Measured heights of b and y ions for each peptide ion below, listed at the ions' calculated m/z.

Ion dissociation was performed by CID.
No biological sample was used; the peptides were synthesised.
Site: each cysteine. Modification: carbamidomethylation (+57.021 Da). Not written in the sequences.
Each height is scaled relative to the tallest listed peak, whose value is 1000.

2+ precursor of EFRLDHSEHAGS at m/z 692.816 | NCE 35
<peaks>
234.11	42 = y(3)
371.17	181 = y(4)
399.70	181 = b(6)(2+)
433.22	56 = b(3)
443.21	14 = b(7)(2+)
500.21	306 = y(5)
507.74	153 = b(8)(2+)
546.30	83 = b(4)
554.76	56 = y(10)(2+)
576.27	875 = b(9)(2+)
587.24	1000 = y(6)
611.78	958 = b(10)(2+)
628.29	458 = y(11)(2+)
640.29	722 = b(11)(2+)
661.33	611 = b(5)
724.30	389 = y(7)
798.39	181 = b(6)
839.33	28 = y(8)
885.42	111 = b(7)
952.41	42 = y(9)
1014.46	306 = b(8)
1151.52	111 = b(9)
</peaks>

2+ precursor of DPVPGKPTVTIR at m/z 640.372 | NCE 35
<peaks>
312.16	30 = b(3)
407.76	10 = y(7)(2+)
484.80	810 = y(9)(2+)
534.33	70 = y(10)(2+)
582.86	1000 = y(11)(2+)
686.42	150 = y(6)
871.54	20 = y(8)
968.59	270 = y(9)
</peaks>

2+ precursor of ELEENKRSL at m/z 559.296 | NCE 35
<peaks>
219.13	90 = y(2)
243.13	100 = b(2)
309.19	110 = y(5)(2+)
372.18	100 = b(3)
373.71	220 = y(6)(2+)
375.24	410 = y(3)
438.23	640 = y(7)(2+)
450.23	200 = b(7)(2+)
493.75	960 = b(8)(2+)
494.77	1000 = y(8)(2+)
501.22	80 = b(4)
503.33	970 = y(4)
615.26	10 = b(5)
617.37	530 = y(5)
746.42	480 = y(6)
875.46	400 = y(7)
899.46	30 = b(7)
986.49	20 = b(8)
</peaks>

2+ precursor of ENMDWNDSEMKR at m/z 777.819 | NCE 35
<peaks>
244.09	53 = b(2)
303.21	67 = y(2)
375.13	27 = b(3)
383.18	13 = y(6)(2+)
434.25	200 = y(3)
440.20	40 = y(7)(2+)
490.16	120 = b(4)
533.24	320 = y(8)(2+)
563.30	93 = y(4)
590.76	133 = y(9)(2+)
650.33	1000 = y(5)
656.28	373 = y(10)(2+)
676.24	133 = b(5)
690.76	40 = b(11)(2+)
713.30	787 = y(11)(2+)
765.36	347 = y(6)
790.28	27 = b(6)
879.40	653 = y(7)
905.31	160 = b(7)
1065.48	680 = y(8)
1121.38	27 = b(9)
1180.51	253 = y(9)
1252.42	40 = b(10)
1311.55	93 = y(10)
1380.52	93 = b(11)
</peaks>